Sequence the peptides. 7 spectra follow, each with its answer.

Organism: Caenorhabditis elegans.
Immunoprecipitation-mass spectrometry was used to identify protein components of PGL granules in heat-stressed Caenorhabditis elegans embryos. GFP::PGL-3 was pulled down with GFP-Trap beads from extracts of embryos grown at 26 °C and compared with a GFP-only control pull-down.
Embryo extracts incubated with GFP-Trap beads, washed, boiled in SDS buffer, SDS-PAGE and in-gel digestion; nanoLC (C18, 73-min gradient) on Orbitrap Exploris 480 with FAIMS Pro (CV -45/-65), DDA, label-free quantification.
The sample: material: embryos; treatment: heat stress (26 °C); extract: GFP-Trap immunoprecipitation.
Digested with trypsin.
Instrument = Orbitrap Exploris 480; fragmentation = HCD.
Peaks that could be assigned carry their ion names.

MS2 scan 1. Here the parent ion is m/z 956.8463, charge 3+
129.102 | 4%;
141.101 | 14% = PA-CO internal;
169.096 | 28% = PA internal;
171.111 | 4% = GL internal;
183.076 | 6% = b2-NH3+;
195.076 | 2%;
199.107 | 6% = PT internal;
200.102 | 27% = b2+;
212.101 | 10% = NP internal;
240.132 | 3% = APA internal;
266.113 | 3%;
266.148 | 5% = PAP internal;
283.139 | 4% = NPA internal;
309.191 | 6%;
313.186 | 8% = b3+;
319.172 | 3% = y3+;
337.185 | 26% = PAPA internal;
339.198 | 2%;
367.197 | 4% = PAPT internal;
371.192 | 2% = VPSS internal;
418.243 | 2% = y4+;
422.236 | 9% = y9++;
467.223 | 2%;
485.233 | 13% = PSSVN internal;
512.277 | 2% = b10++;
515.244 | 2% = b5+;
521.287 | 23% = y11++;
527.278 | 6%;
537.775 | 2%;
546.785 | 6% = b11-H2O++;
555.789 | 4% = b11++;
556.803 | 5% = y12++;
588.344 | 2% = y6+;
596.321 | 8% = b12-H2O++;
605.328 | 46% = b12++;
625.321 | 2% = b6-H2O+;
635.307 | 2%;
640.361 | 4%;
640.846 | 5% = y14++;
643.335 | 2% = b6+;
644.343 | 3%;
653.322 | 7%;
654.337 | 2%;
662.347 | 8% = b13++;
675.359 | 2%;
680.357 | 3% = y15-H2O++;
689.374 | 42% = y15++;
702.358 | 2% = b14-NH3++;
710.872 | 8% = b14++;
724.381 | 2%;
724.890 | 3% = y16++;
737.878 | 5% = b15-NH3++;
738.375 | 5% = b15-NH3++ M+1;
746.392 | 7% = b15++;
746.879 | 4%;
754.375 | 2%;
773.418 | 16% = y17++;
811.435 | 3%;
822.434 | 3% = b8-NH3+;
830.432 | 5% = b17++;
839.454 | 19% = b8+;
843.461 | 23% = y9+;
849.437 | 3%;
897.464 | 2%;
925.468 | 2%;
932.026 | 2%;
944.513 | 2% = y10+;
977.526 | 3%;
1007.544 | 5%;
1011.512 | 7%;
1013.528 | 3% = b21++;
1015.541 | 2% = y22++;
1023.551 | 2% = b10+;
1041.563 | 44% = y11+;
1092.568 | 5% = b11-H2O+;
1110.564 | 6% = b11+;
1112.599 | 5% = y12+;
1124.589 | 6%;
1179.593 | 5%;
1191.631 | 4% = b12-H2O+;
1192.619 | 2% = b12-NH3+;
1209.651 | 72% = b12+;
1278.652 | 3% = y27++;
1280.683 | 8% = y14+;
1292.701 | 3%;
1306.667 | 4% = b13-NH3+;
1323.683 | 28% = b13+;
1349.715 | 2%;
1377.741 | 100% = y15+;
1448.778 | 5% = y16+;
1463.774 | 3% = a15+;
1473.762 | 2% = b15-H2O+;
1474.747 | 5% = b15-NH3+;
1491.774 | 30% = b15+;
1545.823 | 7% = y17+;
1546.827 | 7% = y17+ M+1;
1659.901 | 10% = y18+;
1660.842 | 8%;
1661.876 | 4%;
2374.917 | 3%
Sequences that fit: {"AQISDKPVPSSVNPAPAPAPTPSAGLVGSR": "very high, 99%"}

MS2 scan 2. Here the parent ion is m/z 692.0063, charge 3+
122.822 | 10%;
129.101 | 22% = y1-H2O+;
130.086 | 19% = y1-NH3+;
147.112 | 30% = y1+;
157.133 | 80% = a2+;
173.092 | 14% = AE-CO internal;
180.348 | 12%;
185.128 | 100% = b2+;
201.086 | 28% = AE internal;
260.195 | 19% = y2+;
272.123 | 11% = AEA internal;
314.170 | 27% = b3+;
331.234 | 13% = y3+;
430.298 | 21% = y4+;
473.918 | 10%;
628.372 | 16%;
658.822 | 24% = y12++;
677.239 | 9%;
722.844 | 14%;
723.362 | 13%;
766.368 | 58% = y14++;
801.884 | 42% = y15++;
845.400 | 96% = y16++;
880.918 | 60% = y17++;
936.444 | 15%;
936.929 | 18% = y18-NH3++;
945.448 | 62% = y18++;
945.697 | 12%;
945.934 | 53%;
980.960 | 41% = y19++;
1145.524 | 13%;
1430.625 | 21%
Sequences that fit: {"LAEASASQGNEARDEDVAIK": "very high, 99%"}

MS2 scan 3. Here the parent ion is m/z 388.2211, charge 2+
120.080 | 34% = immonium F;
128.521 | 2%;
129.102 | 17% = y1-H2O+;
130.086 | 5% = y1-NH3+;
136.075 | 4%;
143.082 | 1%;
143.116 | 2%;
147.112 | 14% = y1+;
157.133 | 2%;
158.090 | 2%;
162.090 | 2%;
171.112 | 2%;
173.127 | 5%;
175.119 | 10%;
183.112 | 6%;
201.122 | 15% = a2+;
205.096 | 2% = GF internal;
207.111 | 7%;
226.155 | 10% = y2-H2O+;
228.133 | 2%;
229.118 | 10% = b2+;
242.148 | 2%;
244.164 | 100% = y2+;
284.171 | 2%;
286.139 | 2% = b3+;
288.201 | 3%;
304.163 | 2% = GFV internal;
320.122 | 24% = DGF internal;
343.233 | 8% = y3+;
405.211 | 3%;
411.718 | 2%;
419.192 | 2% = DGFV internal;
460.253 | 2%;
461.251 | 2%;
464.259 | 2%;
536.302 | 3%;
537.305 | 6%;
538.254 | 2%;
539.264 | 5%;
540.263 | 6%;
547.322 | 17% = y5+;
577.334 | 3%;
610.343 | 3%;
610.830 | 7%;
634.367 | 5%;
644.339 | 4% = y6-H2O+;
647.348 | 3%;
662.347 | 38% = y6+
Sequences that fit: {"IDGFVPK": "very high, 99%"}

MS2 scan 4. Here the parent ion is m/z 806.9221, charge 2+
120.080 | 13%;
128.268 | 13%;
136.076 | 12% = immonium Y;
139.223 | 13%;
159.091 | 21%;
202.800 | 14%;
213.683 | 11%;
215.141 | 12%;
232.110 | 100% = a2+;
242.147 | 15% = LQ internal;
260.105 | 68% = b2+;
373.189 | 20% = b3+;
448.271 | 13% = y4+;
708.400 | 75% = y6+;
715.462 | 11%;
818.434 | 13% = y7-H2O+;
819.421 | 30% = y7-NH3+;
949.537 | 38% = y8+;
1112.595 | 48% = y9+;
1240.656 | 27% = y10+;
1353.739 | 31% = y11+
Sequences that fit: {"C[Carbamidomethyl]VLQYLQPYSTIK": "very high, 99%"}

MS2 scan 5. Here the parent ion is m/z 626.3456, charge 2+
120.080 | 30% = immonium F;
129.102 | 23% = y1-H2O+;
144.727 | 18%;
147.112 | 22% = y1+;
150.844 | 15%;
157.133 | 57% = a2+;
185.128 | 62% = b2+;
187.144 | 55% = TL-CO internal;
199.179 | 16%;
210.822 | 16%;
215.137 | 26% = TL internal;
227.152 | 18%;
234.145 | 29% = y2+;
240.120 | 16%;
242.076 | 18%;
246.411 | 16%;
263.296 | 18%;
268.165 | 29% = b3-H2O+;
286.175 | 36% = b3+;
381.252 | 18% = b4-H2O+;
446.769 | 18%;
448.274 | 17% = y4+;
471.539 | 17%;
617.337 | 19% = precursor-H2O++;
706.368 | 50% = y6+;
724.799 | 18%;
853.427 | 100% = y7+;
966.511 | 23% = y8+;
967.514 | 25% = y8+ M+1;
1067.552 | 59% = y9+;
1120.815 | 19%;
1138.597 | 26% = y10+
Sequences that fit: {"IATLFEETLSK": "very high, 99%"}

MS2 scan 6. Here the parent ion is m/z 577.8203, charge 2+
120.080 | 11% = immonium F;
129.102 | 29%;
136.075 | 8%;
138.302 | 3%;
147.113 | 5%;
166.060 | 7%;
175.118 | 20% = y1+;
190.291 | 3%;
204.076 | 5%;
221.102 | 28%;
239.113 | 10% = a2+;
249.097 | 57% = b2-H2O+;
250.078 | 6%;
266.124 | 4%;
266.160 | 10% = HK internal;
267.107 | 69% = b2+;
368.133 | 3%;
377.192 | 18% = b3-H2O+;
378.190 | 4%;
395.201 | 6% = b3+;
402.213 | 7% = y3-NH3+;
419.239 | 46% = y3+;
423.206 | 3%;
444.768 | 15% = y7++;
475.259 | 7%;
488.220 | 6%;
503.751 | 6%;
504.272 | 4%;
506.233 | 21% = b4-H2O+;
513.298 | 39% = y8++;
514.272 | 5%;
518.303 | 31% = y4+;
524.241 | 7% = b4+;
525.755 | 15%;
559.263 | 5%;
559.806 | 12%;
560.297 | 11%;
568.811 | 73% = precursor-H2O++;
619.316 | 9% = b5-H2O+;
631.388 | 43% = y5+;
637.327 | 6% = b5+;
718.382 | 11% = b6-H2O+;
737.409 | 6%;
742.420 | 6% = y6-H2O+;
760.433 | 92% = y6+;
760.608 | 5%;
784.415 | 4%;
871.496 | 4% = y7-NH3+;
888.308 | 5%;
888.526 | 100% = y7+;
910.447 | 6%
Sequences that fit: {"EHKEIVPFR": "very high, 99%"}

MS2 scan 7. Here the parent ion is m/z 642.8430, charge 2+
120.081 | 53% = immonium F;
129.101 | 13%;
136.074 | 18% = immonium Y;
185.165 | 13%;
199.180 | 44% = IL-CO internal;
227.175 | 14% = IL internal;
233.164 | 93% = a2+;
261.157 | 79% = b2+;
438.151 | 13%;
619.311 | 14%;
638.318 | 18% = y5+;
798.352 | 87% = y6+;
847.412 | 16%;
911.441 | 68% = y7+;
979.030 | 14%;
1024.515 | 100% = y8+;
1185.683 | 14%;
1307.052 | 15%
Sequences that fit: {"FILIC[Carbamidomethyl]NYVSR": "high, 90%"}